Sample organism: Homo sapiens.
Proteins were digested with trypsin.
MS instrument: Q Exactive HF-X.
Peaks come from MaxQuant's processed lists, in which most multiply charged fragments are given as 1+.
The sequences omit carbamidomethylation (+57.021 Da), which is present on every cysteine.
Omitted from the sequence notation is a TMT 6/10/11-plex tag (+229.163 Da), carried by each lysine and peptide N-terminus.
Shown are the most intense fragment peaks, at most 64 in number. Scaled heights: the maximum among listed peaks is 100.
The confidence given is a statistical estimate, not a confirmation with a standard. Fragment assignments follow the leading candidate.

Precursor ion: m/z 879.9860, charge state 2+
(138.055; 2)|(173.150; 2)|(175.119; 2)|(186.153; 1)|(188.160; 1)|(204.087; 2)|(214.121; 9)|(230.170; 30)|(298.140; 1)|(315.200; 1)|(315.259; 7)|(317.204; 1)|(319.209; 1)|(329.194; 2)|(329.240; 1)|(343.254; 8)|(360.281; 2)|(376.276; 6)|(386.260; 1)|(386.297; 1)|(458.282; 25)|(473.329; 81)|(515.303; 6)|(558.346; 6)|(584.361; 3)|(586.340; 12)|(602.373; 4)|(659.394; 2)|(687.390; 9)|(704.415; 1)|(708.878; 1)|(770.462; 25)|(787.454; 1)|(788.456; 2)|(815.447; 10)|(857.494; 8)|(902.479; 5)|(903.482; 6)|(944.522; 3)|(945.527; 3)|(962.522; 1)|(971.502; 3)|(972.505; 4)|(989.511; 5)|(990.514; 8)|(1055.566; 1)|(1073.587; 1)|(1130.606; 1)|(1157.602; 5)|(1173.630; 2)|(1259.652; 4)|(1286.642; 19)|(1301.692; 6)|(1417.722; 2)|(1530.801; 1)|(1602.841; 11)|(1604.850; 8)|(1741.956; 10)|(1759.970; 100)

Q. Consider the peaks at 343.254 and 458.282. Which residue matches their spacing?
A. The spacing comes out at 115.028. That corresponds to aspartate (D), residue mass 115.027.

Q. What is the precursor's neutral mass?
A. Neutral mass: 1757.957 Da; formula: (m/z − 1.00728) × 2.

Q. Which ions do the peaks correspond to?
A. y1 = 376.276; y2 = 473.329; y3 = 602.373; y5 = 770.462; y6 = 857.494; y7 = 944.522; y9 = 1173.630; y11 = 1301.692; b1 = 343.254; b2 = 458.282; b3 = 515.303; b4 = 586.340; b5 = 687.390; b6 = 815.447; b7 = 902.479; b8 = 989.511; b10 = 1157.602; b11 = 1286.642; y3-H2O = 584.361; y8-NH3 = 1055.566; b8-H2O = 971.502; a1 = 315.259; a4 = 558.346; a5 = 659.394; a6 = 787.454; PAE internal = 298.140; intact tag = 230.170; b7 13C = 903.482

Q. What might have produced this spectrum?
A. IDGATQSSPAEPK
Conf.: 99%
Not ruled out: nothing close

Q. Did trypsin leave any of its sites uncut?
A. No missed cleavages.

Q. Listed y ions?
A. y1, y2, y3, y5, y6, y7, y9 and y11.

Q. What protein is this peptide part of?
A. Leucine-rich repeat flightless-interacting protein 1 (LRRFIP1, Q32MZ4), residues 707 to 719.

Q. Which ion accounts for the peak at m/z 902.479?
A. That peak, m/z 902.479, is b7: the first 7 residues (IDGATQS), charge 1+.